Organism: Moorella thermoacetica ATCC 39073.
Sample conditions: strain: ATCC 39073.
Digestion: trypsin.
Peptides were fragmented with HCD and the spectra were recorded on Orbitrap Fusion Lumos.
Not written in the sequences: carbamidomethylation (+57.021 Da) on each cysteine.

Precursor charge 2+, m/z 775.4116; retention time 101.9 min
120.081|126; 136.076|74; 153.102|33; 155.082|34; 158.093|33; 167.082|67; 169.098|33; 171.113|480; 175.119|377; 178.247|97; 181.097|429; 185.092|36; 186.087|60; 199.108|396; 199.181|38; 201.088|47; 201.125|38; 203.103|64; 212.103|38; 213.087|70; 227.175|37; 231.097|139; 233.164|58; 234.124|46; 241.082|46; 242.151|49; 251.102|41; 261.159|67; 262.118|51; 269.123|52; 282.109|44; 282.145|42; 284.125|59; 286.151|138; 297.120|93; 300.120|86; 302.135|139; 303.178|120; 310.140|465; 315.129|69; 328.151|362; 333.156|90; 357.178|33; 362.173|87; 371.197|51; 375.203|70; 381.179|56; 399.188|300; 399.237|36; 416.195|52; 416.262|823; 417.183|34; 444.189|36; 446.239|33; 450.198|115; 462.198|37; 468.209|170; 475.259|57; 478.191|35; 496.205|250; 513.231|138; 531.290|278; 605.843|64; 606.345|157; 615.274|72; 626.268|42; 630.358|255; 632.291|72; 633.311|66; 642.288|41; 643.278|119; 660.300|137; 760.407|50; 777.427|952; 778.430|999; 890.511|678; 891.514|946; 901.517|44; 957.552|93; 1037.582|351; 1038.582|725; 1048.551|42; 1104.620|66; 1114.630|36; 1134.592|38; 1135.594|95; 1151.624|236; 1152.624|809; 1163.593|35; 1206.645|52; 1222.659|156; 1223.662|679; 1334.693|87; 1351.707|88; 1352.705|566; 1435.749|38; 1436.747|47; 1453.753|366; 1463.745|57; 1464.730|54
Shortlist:
  PTEANFIFVDIQR | probable
Matched intensity: 55%; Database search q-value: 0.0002; Measured neutral mass: 1548.809 Da; Order not fixed by the main ion series: P1-T2
Assignments: 120.081 is F immonium | 158.093 is y1-NH3 | 171.113 is a2 | 175.119 is y1 | 181.097 is b2-H2O | 186.087 is int AN | 199.108 is b2 | 201.088 is int EA | 203.103 is int TE-CO | 213.087 is int TE-H2O | 231.097 is int TE | 233.164 is int FI-CO | 234.124 is int NF-CO | 242.151 is int IQ | 261.159 is int FI | 262.118 is int NF | 284.125 is int TEA-H2O | 286.151 is y2-NH3 | 297.120 is int EAN-H2O | 302.135 is int TEA | 303.178 is y2 | 310.140 is b3-H2O | 315.129 is int EAN | 328.151 is b3 | 333.156 is int ANF | 357.178 is int DIQ | 362.173 is int FVD | 375.203 is int NFI | 381.179 is b4-H2O | 399.188 is b4 | 399.237 is y3-NH3 | 416.262 is y3 | 446.239 is int ANFI | 462.198 is int EANF | 475.259 is int IFVD | 496.205 is b5-NH3 | 513.231 is b5 | 531.290 is y4 | 630.358 is y5 | 642.288 is b6-H2O | 643.278 is b6-NH3 | 660.300 is b6 | 760.407 is y6-NH3 | 777.427 is y6 | 890.511 is y7 | 1037.582 is y8 | 1134.592 is y9-NH3 | 1151.624 is y9 | 1222.659 is y10 | 1351.707 is y11